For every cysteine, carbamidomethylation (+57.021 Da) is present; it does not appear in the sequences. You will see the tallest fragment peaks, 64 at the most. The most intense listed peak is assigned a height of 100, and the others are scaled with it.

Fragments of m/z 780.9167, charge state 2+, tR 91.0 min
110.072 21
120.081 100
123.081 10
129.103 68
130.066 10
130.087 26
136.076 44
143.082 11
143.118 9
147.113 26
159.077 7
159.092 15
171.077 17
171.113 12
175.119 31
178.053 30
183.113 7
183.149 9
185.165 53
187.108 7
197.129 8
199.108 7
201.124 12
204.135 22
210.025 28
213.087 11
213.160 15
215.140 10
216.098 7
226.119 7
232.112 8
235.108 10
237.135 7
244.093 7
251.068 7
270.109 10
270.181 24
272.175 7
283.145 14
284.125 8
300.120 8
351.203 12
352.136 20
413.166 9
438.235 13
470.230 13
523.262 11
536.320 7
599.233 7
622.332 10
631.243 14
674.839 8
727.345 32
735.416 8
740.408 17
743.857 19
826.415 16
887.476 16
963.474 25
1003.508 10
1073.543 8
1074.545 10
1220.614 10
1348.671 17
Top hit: VIGASGIHVGTMSFGK
Estimated probability: 99%
Theoretical neutral mass: 1559.8130 Da
Precursor mass error: +3.7 ppm
Share of listed intensity explained: 52%
Cleavages seen: 10 of 15
Precursor neutral mass: 1559.819 Da
Order not shown by the fragments: V1-I2, S5-I7, G10-M12
Fragment ions:
m/z 147.113: y1
m/z 204.135: y2
m/z 351.203: y3
m/z 438.235: y4
m/z 727.345: y7
m/z 826.415: y8
m/z 963.474: y9
m/z 1220.614: y12
m/z 1348.671: y14
m/z 674.839: y14^2
m/z 213.160: b2
m/z 270.181: b3
m/z 735.416: b8
m/z 129.103: y1-18
m/z 130.087: y1-17
m/z 187.108: y2-17
m/z 185.165: a2
m/z 143.118: internal-IG-28
m/z 159.077: internal-AS
m/z 171.113: internal-IG
m/z 216.098: internal-GAS
m/z 235.108: internal-SF
m/z 237.135: internal-HV
m/z 110.072: immonium H
m/z 120.081: immonium F

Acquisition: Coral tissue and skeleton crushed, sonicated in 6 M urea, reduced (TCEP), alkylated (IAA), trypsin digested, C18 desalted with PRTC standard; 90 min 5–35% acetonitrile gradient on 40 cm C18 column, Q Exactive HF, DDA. Experimental condition: organism: Montipora capitata; material: coral tissue and skeletal matrix. The proteins underwent trypsin digestion. Fragment ions were generated by HCD.